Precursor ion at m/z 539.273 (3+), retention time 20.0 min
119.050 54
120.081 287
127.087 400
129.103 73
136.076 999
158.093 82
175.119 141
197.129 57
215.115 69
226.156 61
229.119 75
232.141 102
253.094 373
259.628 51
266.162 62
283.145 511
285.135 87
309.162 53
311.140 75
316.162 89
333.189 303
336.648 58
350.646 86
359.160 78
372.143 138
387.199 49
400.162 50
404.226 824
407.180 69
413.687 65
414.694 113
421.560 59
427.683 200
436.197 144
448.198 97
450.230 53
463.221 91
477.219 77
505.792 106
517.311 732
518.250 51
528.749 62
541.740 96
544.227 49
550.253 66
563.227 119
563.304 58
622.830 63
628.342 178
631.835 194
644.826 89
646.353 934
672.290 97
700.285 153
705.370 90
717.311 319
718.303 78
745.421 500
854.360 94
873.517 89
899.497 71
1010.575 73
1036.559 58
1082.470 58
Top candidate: (carb)-YFHDHKVEIATGR
Estimated confidence: likely, 80%
Alternative assignments: nothing close
Assignments: {"imm F": 120.081, "imm Y": 136.076, "y1-NH3": 158.093, "y1": 175.119, "y2-NH3": 215.115, "int(VE)": 229.119, "y2": 232.141, "int(HD)": 253.094, "int(HK)": 266.162, "int(FH)": 285.135, "y3-NH3": 316.162, "y3": 333.189, "y4-NH3": 387.199, "int(FHD)": 400.162, "y4": 404.226, "y11³⁺": 421.560, "b6-NH3²⁺": 427.683, "b6²⁺": 436.197, "b7-NH3²⁺": 477.219, "y9²⁺": 505.792, "y5": 517.311, "int(HDHK)": 518.250, "b8-NH3²⁺": 541.740, "b8²⁺": 550.253, "y10²⁺": 563.304, "y11-H2O²⁺": 622.830, "y6-H2O": 628.342, "y11²⁺": 631.835, "y6": 646.353, "y12²⁺": 705.370, "y7": 745.421, "b6-NH3": 854.360, "y8": 873.517, "y9": 1010.575, "b8-NH3": 1082.470}

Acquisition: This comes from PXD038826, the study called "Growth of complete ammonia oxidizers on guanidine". Derived from Candidatus Nitrospira inopinata. The proteins underwent trypsin digestion. Precursors were fragmented using HCD; instrument: Q Exactive HF.